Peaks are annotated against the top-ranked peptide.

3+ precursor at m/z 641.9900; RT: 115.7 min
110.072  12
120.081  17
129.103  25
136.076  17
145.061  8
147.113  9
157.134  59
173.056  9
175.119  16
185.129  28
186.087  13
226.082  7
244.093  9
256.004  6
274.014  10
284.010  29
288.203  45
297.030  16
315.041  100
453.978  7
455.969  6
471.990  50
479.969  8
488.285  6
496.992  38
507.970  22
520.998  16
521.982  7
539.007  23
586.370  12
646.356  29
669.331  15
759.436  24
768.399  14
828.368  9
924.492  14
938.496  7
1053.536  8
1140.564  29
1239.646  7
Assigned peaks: {"H immonium": 110.072, "a2": 157.134, "y1": 175.119, "b2": 185.129, "y2": 288.203, "y5": 669.331, "y6": 768.399, "y8": 924.492, "y9": 1053.536, "y10": 1140.564}
Matches:
1) ALENANAVSEGVVHEDLR as its M+1 isotope [possible]
2) ALENAN[+0.9840]AVSEGVVHEDLR [unlikely]
3) ALEN[+0.9840]ANAVSEGVVHEDLR [unlikely]
Neutral mass: 1922.948 Da (M+1 peak)

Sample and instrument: Species: Homo sapiens. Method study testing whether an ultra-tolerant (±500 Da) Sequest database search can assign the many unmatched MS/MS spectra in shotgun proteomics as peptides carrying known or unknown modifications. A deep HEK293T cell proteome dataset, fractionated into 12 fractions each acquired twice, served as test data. Conditions of this sample: strain: HEK293T; material: cells; method: Q Exactive, data-dependent MS/MS. The spectra were recorded with HCD fragmentation.